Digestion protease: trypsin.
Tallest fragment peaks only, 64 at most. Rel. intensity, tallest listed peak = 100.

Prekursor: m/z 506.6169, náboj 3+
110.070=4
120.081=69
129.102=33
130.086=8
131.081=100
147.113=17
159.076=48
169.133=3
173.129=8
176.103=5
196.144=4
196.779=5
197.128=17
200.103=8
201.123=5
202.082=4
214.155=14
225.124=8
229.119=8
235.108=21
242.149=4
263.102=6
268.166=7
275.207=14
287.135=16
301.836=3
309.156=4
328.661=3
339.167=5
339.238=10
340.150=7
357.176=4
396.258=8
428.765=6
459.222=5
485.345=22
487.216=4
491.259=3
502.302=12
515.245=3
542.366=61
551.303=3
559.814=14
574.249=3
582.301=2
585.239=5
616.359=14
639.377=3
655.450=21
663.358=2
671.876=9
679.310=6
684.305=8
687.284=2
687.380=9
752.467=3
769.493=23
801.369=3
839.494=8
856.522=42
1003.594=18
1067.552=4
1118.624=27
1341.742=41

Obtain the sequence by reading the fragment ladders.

Since the precursor at m/z 506.6169 has charge 3+, its neutral mass is 1516.829 Da.

With water plus a proton (19.018) as the starting point, the y ladder from the C-terminus reads:
y1 147.113: +128.095 = K
y2 275.207: +128.094 = K
y4 485.345: +210.138 = a mass that would fit L/I + P
y5 542.366: +57.021 = G
y6 655.450: +113.084 = L/I
y7 769.493: +114.043 = N
y8 856.522: +87.029 = S
y9 1003.594: +147.072 = F
y10 1118.624: +115.030 = D
What is left from the last y ion to MH+: 399.21 = a gap, left open

From a start of one proton (1.007), the b ions read from the N-terminal end:
b2 159.076: +158.069 = a mass that would fit A + S, or G + T
b3 287.135: +128.059 = Q
b5 515.245: +228.110 = a mass that would fit D + L/I, or E + V, or M + P

b 287.135 plus y 1118.624 differs from the neutral mass plus two protons by 113.08 = L/I

So far the sequence reads [158.069 Da]QLDFSNLG[210.138 Da]KK, with masses in place of the unread parts. Mass does not tell L from I, so L stands for either.

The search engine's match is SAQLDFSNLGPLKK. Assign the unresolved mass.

158.069: SA, 158.069 by calculation
210.138: PL, 210.137 by calculation
Peptide mass: 1516.825 Da (calculated).

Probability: 0.99
Fragment matches:
120.081,immonium F
129.102,y1-H2O
130.086,y1-NH3
131.081,a2
147.113,y1
159.076,b2
200.103,int. AQ
201.123,int. LD-CO
202.082,int. SN
214.155,int. QL-CO
229.119,int. LD
235.108,int. FS
242.149,int. QL
263.102,int. DF
268.166,int. LGP
275.207,y2
287.135,b3
339.238,int. PLK
357.176,int. QLD
396.258,int. GPLK
428.765,y8++
485.345,y4
502.302,y9++
515.245,b5
542.366,y5
551.303,y10-NH3++
559.814,y10++
616.359,y11++
655.450,y6
671.876,y12-NH3++
752.467,y7-NH3
769.493,y7
839.494,y8-NH3
856.522,y8
1003.594,y9
1118.624,y10
1341.742,y12-H2O